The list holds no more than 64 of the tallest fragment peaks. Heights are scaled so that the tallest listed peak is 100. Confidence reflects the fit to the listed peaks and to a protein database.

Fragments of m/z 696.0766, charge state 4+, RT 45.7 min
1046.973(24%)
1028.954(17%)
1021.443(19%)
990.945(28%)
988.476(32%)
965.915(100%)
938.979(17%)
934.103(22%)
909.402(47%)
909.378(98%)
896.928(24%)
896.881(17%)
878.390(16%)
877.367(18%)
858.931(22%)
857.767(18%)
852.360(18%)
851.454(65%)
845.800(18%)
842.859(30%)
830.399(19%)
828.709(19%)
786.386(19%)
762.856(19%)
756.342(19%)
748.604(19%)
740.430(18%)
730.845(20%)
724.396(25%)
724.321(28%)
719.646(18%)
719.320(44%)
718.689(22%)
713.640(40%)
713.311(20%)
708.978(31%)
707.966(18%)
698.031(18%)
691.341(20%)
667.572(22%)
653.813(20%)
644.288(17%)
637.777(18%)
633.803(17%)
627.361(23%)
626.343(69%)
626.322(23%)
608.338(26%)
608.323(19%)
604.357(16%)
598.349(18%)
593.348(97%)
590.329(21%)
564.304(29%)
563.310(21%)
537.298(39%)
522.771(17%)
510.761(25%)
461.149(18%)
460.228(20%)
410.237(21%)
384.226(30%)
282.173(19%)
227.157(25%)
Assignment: APLTATAPQLDDEEM(ox)YSAHMPAHLR (weak) or APLTATAPQLDDEEMYSAHM(ox)PAHLR (very weak)
Observed mass: 2780.277 Da
Fragment annotation, taking the likeliest candidate:
410.237: int(APQL)
537.298: b6-H2O
593.348: y5
598.349: a7
608.338: b7-H2O
626.343: b7
644.288: y16³⁺
719.320: y18³⁺
724.396: y6
842.859: y14-H2O²⁺
851.454: b9
909.378: y15²⁺
965.915: y16²⁺
1021.443: y17-NH3²⁺

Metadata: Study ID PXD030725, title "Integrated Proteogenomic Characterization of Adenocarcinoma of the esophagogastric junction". Sample: Homo sapiens. Proteomic and phosphoproteomic profiling of esophagogastric junction adenocarcinoma tumors and paired normal adjacent tissues from patients. The design supports tumor versus normal adjacent tissue comparisons and comparison of proteomic subtypes among tumors. Protease for the digest: trypsin. The instrument in this experiment was autoflex.